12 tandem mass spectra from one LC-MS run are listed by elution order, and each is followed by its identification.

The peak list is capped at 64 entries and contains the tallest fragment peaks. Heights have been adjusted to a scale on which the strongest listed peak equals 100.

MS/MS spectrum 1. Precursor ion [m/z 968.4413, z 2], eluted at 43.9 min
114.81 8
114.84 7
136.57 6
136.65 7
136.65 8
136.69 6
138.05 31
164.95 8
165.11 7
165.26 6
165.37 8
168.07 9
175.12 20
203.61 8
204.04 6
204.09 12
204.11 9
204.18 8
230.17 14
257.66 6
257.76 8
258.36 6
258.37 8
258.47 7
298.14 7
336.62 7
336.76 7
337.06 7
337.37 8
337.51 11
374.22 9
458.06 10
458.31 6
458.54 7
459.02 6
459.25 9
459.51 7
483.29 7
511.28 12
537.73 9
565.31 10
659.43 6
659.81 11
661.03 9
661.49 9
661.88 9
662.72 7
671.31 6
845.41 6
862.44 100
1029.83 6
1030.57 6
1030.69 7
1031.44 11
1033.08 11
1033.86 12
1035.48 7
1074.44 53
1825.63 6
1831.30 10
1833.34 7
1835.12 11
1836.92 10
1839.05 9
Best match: [+229.1629]-GSHC[+57.0215]SGSGDPAEYNLR
Assignment confidence: 90%
Modifications: a TMT 6/10/11-plex tag on the N-terminus and carbamidomethylation on C4
Chemical formula: C76[13C]4H123N24[15N]O29S
Calculated monoisotopic mass: 1934.8744 Da
Cleavages seen: 6 of 15
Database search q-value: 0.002
Stretches of unproven order: G1-S2, S5-D9, P10-E12, Y13-L15
What each peak is: y7 (862.44) | b9 (1074.44) | y1 (175.12) | cleaved tag (230.17) | b3 (511.28) | y4 (565.31) | b2 (374.22) | b9^2+ (537.73) | internal PAE (298.14) | a3 (483.29) | b4 (671.31) | y7-NH3 (845.41)

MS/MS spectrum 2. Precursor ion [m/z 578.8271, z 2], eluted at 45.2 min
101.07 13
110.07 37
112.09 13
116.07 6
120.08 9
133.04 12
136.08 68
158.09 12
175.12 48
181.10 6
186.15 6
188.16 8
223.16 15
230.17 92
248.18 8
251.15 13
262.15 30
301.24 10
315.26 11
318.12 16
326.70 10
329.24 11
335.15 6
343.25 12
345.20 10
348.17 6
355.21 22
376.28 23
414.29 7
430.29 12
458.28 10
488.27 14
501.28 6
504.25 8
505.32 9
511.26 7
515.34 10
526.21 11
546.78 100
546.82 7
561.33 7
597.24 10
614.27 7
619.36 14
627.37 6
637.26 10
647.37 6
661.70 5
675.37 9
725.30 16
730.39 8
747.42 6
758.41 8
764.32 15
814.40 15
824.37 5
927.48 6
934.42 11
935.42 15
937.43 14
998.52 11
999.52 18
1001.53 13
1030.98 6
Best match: [+229.1629]-IATHGLC[+57.0215]R
Assignment confidence: 99%
Modifications: a TMT 6/10/11-plex tag on the N-terminus and carbamidomethylation on C7
Chemical formula: C46[13C]4H86N15[15N]O13S
Calculated monoisotopic mass: 1155.6386 Da
Cleavages seen: 7 of 7
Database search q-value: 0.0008
Stretches of unproven order: none
What each peak is: cleaved tag (230.17) | y1 (175.12) | H immonium (110.07) | b5^2+ (355.21) | y2-NH3 (318.12) | y7 (814.40) | R-NH3 immonium (112.09) | y1-NH3 (158.09) | C(cam) immonium (133.04) | b1 (343.25) | a1 (315.26) | b4^2+ (326.70) | b3 (515.34) | b2 (414.29) | y2 (335.15)

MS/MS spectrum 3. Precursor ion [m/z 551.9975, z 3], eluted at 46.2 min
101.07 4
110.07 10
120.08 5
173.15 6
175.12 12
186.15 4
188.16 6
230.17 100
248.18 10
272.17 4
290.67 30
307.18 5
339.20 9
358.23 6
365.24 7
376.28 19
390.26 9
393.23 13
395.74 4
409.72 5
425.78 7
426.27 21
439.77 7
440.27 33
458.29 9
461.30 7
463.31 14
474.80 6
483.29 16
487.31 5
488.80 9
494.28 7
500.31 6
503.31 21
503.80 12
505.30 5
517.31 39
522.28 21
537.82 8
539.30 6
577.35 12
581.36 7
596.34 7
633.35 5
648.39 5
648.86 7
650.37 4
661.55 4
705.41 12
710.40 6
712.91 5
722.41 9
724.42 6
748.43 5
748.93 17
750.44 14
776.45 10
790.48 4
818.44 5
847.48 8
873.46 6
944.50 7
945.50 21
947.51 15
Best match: [+229.1629]-NRPPLAAGANSK[+229.1629]
Assignment confidence: 99%
Modifications: a TMT 6/10/11-plex tag on the N-terminus and a TMT 6/10/11-plex tag on K12
Chemical formula: C66[13C]8H126N20[15N]2O20
Calculated monoisotopic mass: 1652.9728 Da
Cleavages seen: 8 of 11
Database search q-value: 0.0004
Stretches of unproven order: N1-R2, P3-L5
What each peak is: cleaved tag (230.17) | b3-NH3^2+ (290.67) | y1 (376.28) | b2-NH3 (483.29) | y2 (463.31) | y5 (705.41) | b8^2+ (503.80) | y3 (577.35) | y6 (776.45) | b4-NH3^2+ (339.20) | y7 (847.48) | b6^2+ (439.77) | b10^2+ (596.34) | b2 (500.31) | y4 (648.39) | b5-NH3^2+ (395.74) | b5-NH3 (790.48)

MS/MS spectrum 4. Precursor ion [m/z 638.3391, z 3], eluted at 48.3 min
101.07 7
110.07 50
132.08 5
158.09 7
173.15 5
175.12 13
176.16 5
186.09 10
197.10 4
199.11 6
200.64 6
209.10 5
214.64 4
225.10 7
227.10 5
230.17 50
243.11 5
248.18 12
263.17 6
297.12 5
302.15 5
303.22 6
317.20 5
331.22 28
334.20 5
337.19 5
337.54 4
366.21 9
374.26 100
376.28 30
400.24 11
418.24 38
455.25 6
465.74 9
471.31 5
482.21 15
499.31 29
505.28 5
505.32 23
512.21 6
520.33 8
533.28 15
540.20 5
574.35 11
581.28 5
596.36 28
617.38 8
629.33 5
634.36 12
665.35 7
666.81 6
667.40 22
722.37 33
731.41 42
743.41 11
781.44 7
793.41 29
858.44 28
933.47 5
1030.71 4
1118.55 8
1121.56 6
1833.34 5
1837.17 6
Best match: [+229.1629]-TPPAANQASDPEEK[+229.1629]
Assignment confidence: 99%
Modifications: a TMT 6/10/11-plex tag on the N-terminus and a TMT 6/10/11-plex tag on K14
Chemical formula: C76[13C]8H135N19[15N]2O29
Calculated monoisotopic mass: 1911.9944 Da
Cleavages seen: 9 of 13
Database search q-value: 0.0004
Stretches of unproven order: P2-A4, Q7-A8, S9-D10
What each peak is: cleaved tag (230.17) | y4 (731.41) | y1 (376.28) | b4 (596.36) | b1 (331.22) | y2 (505.32) | b5 (667.40) | y3 (634.36) | y4^2+ (366.21) | b6 (781.44) | Q immonium (101.07) | a1 (303.22) | y6 (933.47) | internal PPAA (337.19)

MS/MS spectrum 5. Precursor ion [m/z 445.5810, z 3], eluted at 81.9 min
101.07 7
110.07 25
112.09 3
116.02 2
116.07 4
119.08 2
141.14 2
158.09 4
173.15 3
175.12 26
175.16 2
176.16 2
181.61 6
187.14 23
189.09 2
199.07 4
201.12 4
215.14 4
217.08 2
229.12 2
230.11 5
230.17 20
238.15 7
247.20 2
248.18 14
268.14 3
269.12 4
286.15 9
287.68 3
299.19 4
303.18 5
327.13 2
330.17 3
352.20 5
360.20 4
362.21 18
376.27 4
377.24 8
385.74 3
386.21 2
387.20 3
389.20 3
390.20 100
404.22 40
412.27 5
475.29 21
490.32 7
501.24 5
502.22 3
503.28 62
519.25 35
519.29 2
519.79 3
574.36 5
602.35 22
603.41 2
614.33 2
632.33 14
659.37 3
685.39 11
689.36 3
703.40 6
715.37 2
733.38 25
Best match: [+229.1629]-C[+57.0215]LVTLDTQR
Assignment confidence: 99%
Modifications: a TMT 6/10/11-plex tag on the N-terminus and carbamidomethylation on C1
Chemical formula: C53[13C]4H100N15[15N]O18S
Calculated monoisotopic mass: 1333.7227 Da
Cleavages seen: 8 of 8
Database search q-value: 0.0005
Stretches of unproven order: none
What each peak is: b1 (390.20) | b2 (503.28) | y3 (404.22) | y4 (519.25) | y1 (175.12) | y6 (733.38) | internal TL-CO (187.14) | b3 (602.35) | a2 (475.29) | cleaved tag (230.17) | a1 (362.21) | y5 (632.33) | b4-H2O (685.39) | y2-NH3 (286.15) | Q immonium (101.07) | b4 (703.40) | y4-H2O (501.24) | internal TQ (230.11) | y2 (303.18) | a3 (574.36) | y1-NH3 (158.09) | internal TL (215.14) | internal VT (201.12) | internal DT-H2O (199.07) | R-NH3 immonium (112.09) | y3-NH3 (387.20) | y4-NH3 (502.22) | internal TLD (330.17) | y6-H2O (715.37) | internal LD (229.12) | internal DT (217.08) | internal DT-CO (189.09) | y3-H2O (386.21) | y5-H2O (614.33)

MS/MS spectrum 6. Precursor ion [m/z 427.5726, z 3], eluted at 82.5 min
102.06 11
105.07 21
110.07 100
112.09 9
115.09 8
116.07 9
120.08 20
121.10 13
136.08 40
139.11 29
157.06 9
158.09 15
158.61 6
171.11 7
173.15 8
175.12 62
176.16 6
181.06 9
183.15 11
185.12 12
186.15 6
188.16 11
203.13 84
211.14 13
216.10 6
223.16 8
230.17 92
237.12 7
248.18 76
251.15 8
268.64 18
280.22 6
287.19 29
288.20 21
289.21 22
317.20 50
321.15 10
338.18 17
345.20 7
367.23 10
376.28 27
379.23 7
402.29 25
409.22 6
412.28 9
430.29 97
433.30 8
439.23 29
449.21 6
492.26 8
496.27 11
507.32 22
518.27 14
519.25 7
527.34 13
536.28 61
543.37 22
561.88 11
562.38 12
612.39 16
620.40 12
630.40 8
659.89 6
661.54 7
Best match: [+229.1629]-SLLSDPTYR
Assignment confidence: 99%
Modifications: a TMT 6/10/11-plex tag on the N-terminus
Chemical formula: C54[13C]4H94N13[15N]O18
Calculated monoisotopic mass: 1279.6975 Da
Cleavages seen: 8 of 8
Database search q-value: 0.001
Stretches of unproven order: none
What each peak is: b2 (430.29) | cleaved tag (230.17) | y1 (175.12) | y4 (536.28) | b1 (317.20) | Y immonium (136.08) | y3 (439.23) | a2 (402.29) | b3 (543.37) | a1 (289.21) | y4^2+ (268.64) | y2 (338.18) | b4-H2O (612.39) | y1-NH3 (158.09) | y4-H2O (518.27) | y2-NH3 (321.15) | R-NH3 immonium (112.09) | b2-H2O (412.28) | b4 (630.40) | y4-NH3 (519.25)

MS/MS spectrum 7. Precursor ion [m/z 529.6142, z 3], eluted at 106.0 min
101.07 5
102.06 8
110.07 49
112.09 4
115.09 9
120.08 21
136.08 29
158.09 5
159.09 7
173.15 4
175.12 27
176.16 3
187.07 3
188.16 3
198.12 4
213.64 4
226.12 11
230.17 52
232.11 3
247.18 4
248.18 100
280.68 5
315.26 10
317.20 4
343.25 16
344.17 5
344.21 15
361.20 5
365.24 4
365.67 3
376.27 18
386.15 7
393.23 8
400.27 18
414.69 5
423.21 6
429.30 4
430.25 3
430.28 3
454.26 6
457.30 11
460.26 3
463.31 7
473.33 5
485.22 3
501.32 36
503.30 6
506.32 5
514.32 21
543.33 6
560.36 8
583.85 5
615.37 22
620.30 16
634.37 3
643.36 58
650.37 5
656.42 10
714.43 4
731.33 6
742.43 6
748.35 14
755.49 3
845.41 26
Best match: [+229.1629]-NLGEVPQC[+57.0215]VWR
Assignment confidence: 99%
Modifications: a TMT 6/10/11-plex tag on the N-terminus and carbamidomethylation on C8
Chemical formula: C67[13C]4H112N19[15N]O19S
Calculated monoisotopic mass: 1585.8238 Da
Cleavages seen: 10 of 10
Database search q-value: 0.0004
Stretches of unproven order: none
What each peak is: b4 (643.36) | cleaved tag (230.17) | y1 (175.12) | y6 (845.41) | a4 (615.37) | b3 (514.32) | y4 (620.30) | b1 (344.21) | y5 (748.35) | b2 (457.30) | E immonium (102.06) | internal PQC[+57.0215] (386.15) | W immonium (159.09) | y6^2+ (423.21) | y5-NH3 (731.33) | b5 (742.43) | y2 (361.20) | y2-NH3 (344.17) | Q immonium (101.07) | y6-NH3^2+ (414.69) | y1-NH3 (158.09) | a2 (429.30) | a5 (714.43) | R-NH3 immonium (112.09) | y3 (460.26) | internal VPQC[+57.0215] (485.22)

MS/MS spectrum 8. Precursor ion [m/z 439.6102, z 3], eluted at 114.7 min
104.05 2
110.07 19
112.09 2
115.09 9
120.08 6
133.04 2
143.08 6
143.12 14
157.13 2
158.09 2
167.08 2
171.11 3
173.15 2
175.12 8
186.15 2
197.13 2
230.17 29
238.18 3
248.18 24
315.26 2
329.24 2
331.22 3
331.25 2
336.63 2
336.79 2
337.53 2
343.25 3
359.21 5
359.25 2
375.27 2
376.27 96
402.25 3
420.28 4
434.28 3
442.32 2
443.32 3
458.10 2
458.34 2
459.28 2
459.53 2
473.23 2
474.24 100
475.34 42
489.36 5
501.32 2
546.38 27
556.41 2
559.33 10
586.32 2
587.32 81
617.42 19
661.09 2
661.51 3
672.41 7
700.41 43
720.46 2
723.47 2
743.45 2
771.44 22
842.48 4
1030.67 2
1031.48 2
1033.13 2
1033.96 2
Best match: [+229.1629]-EDLLAAVK[+229.1629]
Assignment confidence: 99%
Modifications: a TMT 6/10/11-plex tag on the N-terminus and a TMT 6/10/11-plex tag on K8
Chemical formula: C54[13C]8H107N11[15N]2O17
Calculated monoisotopic mass: 1315.8117 Da
Cleavages seen: 7 of 7
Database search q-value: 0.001
Stretches of unproven order: none
What each peak is: b2 (474.24) | y1 (376.27) | b3 (587.32) | b4 (700.41) | y2 (475.34) | cleaved tag (230.17) | y3 (546.38) | b5 (771.44) | y4 (617.42) | internal AV-CO (143.12) | a3 (559.33) | internal AA-CO (115.09) | a4 (672.41) | internal AA (143.08) | b1 (359.21) | b6 (842.48) | internal AV (171.11) | a1 (331.22) | y2^2+ (238.18) | y1-NH3 (359.25) | a5 (743.45)

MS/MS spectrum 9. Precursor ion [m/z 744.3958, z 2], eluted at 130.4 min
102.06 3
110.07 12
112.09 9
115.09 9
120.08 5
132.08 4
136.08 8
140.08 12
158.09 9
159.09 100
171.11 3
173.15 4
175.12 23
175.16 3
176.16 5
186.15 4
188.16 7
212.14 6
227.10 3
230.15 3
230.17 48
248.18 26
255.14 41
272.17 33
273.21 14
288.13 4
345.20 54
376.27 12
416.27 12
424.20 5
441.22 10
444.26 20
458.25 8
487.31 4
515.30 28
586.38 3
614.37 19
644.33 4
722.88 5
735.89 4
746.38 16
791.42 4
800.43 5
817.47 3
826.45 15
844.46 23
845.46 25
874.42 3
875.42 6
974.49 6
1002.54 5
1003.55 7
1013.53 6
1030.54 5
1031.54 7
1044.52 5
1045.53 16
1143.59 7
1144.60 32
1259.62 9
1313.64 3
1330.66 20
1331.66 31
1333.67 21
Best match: [+229.1629]-DVAVETWWPR
Assignment confidence: 99%
Modifications: a TMT 6/10/11-plex tag on the N-terminus
Chemical formula: C67[13C]4H103N16[15N]O18
Calculated monoisotopic mass: 1486.7772 Da
Cleavages seen: 8 of 9
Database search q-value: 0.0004
Stretches of unproven order: E5-T6
What each peak is: W immonium (159.09) | b1 (345.20) | cleaved tag (230.17) | y2-NH3 (255.14) | y2 (272.17) | b3 (515.30) | b6 13C (845.46) | y1 (175.12) | b6 (844.46) | b2 (444.26) | b4 (614.37) | b6-H2O (826.45) | a2 (416.27) | y3-NH3 (441.22) | y1-NH3 (158.09) | R-NH3 immonium (112.09) | y3 (458.25) | y9 (1143.59) | y8 (1044.52) | b7 (1030.54) | a7 (1002.54) | a3 (487.31) | internal TW (288.13) | y4 (644.33) | E immonium (102.06) | a4 (586.38) | y6 (874.42) | internal VA (171.11)

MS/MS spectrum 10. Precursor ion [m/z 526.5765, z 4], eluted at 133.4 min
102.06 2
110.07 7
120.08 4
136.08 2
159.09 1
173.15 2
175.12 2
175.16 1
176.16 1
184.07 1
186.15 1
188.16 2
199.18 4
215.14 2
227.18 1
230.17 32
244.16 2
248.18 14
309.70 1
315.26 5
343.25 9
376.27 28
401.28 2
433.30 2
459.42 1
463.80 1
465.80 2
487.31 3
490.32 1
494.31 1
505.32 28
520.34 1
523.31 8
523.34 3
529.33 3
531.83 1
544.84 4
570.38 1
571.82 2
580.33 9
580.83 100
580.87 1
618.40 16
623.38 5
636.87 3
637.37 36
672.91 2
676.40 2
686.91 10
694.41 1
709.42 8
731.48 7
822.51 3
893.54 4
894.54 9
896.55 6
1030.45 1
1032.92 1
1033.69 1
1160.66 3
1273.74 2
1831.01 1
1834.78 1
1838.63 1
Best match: [+229.1629]-K[+229.1629]LTEDDLVLLEK[+229.1629]
Assignment confidence: 99%
Modifications: a TMT 6/10/11-plex tag on the N-terminus, a TMT 6/10/11-plex tag on K1 and a TMT 6/10/11-plex tag on K12
Chemical formula: C87[13C]12H170N17[15N]3O28
Calculated monoisotopic mass: 2102.2807 Da
Cleavages seen: 9 of 11
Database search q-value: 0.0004
Stretches of unproven order: K1-T3
What each peak is: b6^2+ (580.83) | b7^2+ (637.37) | cleaved tag (230.17) | y2 (505.32) | y1 (376.27) | y3 (618.40) | b8^2+ (686.91) | b5^2+ (523.31) | y4 (731.48) | internal LL-CO (199.18) | y2-H2O (487.31) | b6 (1160.66) | b4^2+ (465.80) | y2-H2O^2+ (244.16) | internal LT (215.14) | b3^2+ (401.28) | b7 (1273.74) | b6-H2O^2+ (571.82) | E immonium (102.06) | internal LL (227.18) | y3^2+ (309.70)

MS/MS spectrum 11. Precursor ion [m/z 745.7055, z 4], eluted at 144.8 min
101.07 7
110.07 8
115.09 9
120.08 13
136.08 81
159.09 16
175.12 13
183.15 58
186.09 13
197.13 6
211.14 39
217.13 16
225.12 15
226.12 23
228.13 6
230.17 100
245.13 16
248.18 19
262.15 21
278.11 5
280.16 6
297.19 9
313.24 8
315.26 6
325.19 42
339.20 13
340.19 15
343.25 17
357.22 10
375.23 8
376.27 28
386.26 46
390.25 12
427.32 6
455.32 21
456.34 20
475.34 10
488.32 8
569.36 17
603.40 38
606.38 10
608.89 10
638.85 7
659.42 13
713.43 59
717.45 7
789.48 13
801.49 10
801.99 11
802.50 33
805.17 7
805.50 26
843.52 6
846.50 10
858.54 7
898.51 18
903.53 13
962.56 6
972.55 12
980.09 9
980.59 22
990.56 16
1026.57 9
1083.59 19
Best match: [+42.0106]-SLPLNPK[+229.1629]PFLNGLTGK[+229.1629]PVMVK[+229.1629]
Assignment confidence: 90%
Modifications: acetylation on the N-terminus, a TMT 6/10/11-plex tag on K7, a TMT 6/10/11-plex tag on K16 and a TMT 6/10/11-plex tag on K21
Chemical formula: C131[13C]12H238N29[15N]3O33S
Calculated monoisotopic mass: 2978.7963 Da
Cleavages seen: 10 of 20
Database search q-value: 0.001
Stretches of unproven order: S1-P3, L4-N5, P6-K7, P8-L10, N11-L13, G15-K16, P17-V18
What each peak is: cleaved tag (230.17) | y5 (802.50) | y1 (376.27) | b2-H2O (225.12) | b3 (340.19) | F immonium (120.08) | y8^2+ (659.42) | y11^2+ 13C (801.99) | y3 (606.38) | y11^2+ (801.49) | y7^2+ (608.89) | y2 (475.34) | y14^2+ (980.09) | y16^3+ (805.17)

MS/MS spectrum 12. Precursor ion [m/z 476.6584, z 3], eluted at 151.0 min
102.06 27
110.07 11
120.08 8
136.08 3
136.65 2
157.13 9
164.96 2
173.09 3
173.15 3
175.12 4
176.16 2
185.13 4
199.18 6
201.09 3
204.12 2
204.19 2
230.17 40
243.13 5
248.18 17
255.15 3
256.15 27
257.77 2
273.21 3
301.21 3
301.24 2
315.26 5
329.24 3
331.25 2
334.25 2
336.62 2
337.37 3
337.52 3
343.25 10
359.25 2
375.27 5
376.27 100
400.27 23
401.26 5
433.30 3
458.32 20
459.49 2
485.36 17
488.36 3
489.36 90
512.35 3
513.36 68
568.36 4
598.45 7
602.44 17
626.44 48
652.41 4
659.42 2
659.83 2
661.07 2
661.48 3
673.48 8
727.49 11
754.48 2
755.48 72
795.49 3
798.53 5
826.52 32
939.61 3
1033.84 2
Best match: [+229.1629]-LGLLEALLK[+229.1629]
Assignment confidence: 99%
Modifications: a TMT 6/10/11-plex tag on the N-terminus and a TMT 6/10/11-plex tag on K9
Chemical formula: C62[13C]8H124N12[15N]2O16
Calculated monoisotopic mass: 1426.9529 Da
Cleavages seen: 8 of 8
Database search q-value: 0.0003
Stretches of unproven order: none
What each peak is: y1 (376.27) | y2 (489.36) | b5 (755.48) | b3 (513.36) | b4 (626.44) | cleaved tag (230.17) | b6 (826.52) | E immonium (102.06) | b2 (400.27) | y3 (602.44) | a3 (485.36) | a5 (727.49) | b1 (343.25) | internal AL-CO (157.13) | y4 (673.48) | a4 (598.45) | internal LE (243.13) | a1 (315.26) | a6 (798.53) | internal AL (185.13) | internal EA (201.09) | b7 (939.61) | internal EA-CO (173.09) | y1-NH3 (359.25)

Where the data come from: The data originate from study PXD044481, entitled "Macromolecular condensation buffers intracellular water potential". Derived from Mus musculus. Conditions of this sample: material: primary lung fibroblasts; tmt channels: control, hypoosmotic, hyperosmotic, low temperature, high temperature (duplicates) mixed in one run. The peptides come from proteins digested with trypsin. The instrument in this experiment was Q Exactive; ions were fragmented by HCD.